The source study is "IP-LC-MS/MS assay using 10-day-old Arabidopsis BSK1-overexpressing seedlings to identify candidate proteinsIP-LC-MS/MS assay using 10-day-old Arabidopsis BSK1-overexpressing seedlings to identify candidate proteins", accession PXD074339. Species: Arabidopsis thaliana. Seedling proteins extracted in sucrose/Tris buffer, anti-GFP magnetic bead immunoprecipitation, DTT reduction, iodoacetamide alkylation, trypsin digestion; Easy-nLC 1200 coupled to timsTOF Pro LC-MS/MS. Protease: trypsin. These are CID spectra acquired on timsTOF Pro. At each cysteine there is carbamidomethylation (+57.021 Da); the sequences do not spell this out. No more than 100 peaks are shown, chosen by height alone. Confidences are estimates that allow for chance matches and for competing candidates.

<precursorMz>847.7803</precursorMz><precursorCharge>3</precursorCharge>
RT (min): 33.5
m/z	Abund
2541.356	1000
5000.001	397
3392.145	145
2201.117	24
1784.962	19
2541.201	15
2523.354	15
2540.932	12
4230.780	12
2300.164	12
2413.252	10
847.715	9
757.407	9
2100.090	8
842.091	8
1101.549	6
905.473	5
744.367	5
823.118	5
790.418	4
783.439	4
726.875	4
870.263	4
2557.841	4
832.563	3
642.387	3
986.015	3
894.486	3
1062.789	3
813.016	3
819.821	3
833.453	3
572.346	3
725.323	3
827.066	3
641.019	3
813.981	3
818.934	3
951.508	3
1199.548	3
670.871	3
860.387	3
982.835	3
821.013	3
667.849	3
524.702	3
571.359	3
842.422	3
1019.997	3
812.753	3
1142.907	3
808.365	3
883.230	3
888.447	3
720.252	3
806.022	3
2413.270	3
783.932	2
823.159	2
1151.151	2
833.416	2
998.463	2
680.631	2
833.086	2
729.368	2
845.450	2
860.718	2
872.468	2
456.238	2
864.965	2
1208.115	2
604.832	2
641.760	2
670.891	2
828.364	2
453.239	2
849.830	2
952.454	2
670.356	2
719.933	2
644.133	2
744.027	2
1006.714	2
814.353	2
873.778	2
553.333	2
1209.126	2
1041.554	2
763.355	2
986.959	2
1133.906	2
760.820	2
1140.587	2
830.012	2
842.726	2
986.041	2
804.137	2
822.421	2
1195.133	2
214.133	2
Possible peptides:
1. KLVTEADGYQPHLIAPEQGYRR - 60%
2. other - 40%
Explained peaks:
y19: 2201.117
y20: 2300.164
y21: 2413.252
b7: 757.407
parent-NH3+++: 842.091
y7: 905.473
b13++: 726.875
b6: 642.387
y17++: 986.015
b15++: 818.934
parent-NH3+++ isotope: 842.422
y7-NH3: 888.447
y7++: 453.239
y11++: 670.356
b5-H2O: 553.333